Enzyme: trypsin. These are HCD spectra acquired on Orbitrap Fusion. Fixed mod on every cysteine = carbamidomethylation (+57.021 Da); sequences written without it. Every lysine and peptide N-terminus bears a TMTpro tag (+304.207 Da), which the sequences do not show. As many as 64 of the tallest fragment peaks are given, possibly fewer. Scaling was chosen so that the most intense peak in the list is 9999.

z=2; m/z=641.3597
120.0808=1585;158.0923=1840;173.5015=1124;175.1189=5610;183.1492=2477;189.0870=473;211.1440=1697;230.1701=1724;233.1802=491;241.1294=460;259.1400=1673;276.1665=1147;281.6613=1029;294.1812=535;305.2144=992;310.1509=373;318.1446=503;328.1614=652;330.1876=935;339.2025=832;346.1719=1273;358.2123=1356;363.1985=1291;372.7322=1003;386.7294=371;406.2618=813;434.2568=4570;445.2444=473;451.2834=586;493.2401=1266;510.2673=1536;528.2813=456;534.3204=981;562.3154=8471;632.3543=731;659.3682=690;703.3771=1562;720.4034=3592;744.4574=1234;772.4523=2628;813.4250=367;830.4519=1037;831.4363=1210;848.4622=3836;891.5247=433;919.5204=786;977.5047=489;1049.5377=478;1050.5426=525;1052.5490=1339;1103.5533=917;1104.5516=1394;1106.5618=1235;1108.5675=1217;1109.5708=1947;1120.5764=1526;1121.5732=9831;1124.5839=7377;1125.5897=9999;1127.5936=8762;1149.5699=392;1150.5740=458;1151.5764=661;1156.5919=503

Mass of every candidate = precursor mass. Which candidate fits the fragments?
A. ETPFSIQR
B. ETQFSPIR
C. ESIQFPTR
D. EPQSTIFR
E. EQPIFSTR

Choose E, EQPIFSTR.

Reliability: very strong, 99%
What each peak is: 120.0808 [F immonium], 158.0923 [y1-NH3], 175.1189 [y1], 183.1492 [internal-PI-CO], 189.0870 [internal-ST], 211.1440 [internal-PI], 259.1400 [y2-NH3], 276.1665 [y2], 305.2144 [intact tag], 339.2025 [internal-QPI], 346.1719 [y3-NH3], 358.2123 [internal-PIF], 363.1985 [y3], 406.2618 [a1], 434.2568 [b1], 445.2444 [internal-PIFS], 493.2401 [y4-NH3], 510.2673 [y4], 534.3204 [a2], 562.3154 [b2], 632.3543 [parent-H2O^2+], 659.3682 [b3], 703.3771 [y6-NH3], 720.4034 [y6], 744.4574 [a4], 772.4523 [b4], 830.4519 [y7-H2O], 831.4363 [y7-NH3], 848.4622 [y7], 891.5247 [a5], 919.5204 [b5]